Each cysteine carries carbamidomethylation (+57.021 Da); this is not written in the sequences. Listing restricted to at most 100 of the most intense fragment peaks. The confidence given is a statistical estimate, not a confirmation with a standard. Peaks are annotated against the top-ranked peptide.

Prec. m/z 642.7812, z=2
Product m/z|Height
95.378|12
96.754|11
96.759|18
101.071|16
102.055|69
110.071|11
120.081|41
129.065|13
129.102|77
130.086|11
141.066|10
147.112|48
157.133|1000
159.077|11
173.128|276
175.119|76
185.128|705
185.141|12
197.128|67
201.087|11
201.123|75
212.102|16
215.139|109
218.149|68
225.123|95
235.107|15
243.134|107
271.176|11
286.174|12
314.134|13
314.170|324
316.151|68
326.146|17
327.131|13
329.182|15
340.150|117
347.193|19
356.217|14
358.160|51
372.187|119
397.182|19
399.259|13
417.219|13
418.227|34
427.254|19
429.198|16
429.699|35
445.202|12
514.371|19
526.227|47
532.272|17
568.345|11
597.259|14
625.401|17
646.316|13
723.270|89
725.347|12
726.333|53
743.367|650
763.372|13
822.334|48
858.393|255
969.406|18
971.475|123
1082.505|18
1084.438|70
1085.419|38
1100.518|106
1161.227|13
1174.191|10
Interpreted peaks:
immonium E: 102.055
immonium F: 120.081
a2: 173.128
y1: 175.119
b2: 201.123
b3: 316.151
b4-H2O: 445.202
y6: 723.270
y7: 822.334
y8: 969.406
y9: 1084.438
Sequences that fit:
- TVDFVSCGEDR (0.90)
Modifications: only the fixed ones | Error: +2.0 ppm | Share of listed intensity explained: 15% | Backbone bonds with an ion: 5 of 10 | Protein match: Phospholipase A-2-activating protein (TRIADDRAFT_21530, B3RNS1) | Neutral mass: 1283.548 Da | Stretches of unproven order: T1-V2, S6-D10

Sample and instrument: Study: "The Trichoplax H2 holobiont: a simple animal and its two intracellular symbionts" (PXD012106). The sample was sourced from Trichoplax sp. H2. Sample details: material: whole animals. The peptides come from proteins digested with trypsin. Mass spectrometer: Q Exactive. Fragmentation method: HCD.